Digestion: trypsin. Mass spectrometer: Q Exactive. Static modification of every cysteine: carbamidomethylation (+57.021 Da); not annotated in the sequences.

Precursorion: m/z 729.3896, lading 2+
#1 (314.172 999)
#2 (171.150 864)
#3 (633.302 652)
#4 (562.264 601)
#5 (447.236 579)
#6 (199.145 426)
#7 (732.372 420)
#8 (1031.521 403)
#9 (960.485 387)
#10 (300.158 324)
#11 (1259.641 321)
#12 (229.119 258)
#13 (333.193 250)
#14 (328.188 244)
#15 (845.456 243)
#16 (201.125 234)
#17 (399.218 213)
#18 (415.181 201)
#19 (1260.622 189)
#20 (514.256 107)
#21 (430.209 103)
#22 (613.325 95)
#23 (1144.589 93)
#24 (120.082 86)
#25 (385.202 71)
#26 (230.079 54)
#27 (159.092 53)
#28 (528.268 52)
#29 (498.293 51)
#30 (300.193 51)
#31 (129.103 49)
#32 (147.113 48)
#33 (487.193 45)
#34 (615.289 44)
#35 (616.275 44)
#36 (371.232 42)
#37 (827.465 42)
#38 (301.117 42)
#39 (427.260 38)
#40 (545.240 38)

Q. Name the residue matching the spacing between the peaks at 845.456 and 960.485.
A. Subtraction gives 115.029, which matches the residue mass of aspartate (D) (115.027).

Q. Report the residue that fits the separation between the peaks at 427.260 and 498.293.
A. The distance between the peaks is 71.033, which fits the residue mass of alanine (A), 71.037.

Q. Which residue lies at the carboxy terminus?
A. The residue is lysine (K).

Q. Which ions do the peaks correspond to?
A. 147.113: y1 +K | 333.193: y2 +W | 447.236: y3 +N | 562.264: y4 +N[Deamidated] | 633.302: y5 +A | 732.372: y6 +V | 845.456: y7 +I | 960.485: y8 +D | 1031.521: y9 +A | 1259.641: y11 +DL | 199.145: b2 +VV | 314.172: b3 +D | 427.260: b4 +L | 498.293: b5 +A | 613.325: b6 +D | 129.103: y1-H2O | 430.209: y3-NH3 | 545.240: y4-NH3 | 616.275: y5-NH3 | 171.150: a2 | 201.125: int(DL-CO) | 229.119: int(DL) | 230.079: int(N[Deamidated]N) | 300.158: int(DLA) | 301.117: int(AN[Deamidated]N) | 328.188: int(VDL) | 415.181: int(DLAD) | 487.193: int(AN[Deamidated]NW) | 159.092: Imm-W

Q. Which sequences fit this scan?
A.
* VVDLADIVAN[Deamidated]NWK	95%